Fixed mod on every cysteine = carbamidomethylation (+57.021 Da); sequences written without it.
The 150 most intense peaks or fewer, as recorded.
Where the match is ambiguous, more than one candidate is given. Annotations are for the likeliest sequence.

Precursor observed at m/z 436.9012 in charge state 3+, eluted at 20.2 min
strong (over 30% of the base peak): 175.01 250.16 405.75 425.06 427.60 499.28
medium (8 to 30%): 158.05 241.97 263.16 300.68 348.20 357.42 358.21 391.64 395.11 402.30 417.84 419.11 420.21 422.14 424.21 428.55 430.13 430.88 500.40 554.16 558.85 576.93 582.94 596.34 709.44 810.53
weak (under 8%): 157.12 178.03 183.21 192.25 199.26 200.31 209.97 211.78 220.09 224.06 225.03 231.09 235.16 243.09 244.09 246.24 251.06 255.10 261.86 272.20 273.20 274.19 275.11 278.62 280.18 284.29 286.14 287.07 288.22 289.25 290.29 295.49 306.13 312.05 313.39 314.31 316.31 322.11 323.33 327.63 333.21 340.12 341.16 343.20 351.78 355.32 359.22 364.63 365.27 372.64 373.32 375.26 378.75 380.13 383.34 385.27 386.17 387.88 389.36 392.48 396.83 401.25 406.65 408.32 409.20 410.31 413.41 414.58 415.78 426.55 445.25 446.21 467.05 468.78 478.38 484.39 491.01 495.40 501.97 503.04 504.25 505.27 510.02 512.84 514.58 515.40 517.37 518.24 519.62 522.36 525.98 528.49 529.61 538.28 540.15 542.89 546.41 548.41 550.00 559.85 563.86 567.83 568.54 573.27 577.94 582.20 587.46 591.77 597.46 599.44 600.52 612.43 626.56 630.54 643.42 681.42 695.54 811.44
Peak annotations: 175.01 (y1), 250.16 (y4++), 289.25 (y2), 300.68 (y5++), 357.42 (y6++), 402.30 (y3), 405.75 (b7++), 422.14 (y7++), 499.28 (y4), 500.40 (y4 isotope), 558.85 (b10-H2O++), 596.34 (b5), 597.46 (b5 isotope), 709.44 (b6), 810.53 (b7), 811.44 (b7 isotope)
Peptide call: HSELELTPINR
Probability correct: 99%
Next best: none in contention
Calculated monoisotopic mass: 1307.6834 Da | Share of listed intensity explained: 33% | Bond coverage: 7 of 10 | Protein: 3-hydroxyacyl-CoA dehydrogenase C-terminal domain-containing protein (Tb10.6k15.1930, Q38AB1) | Species: Trypanosoma brucei | Measured neutral mass: 1307.682 Da

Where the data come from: The specimen is from Trypanosoma brucei brucei TREU927. Sample conditions: strain: TREU927; material: affinity-purified mitoribosomal small subunit assembly intermediate. The digestion used trypsin. Which instrument? LTQ Orbitrap Elite. Expect fragment mass errors of up to 0.5 m/z.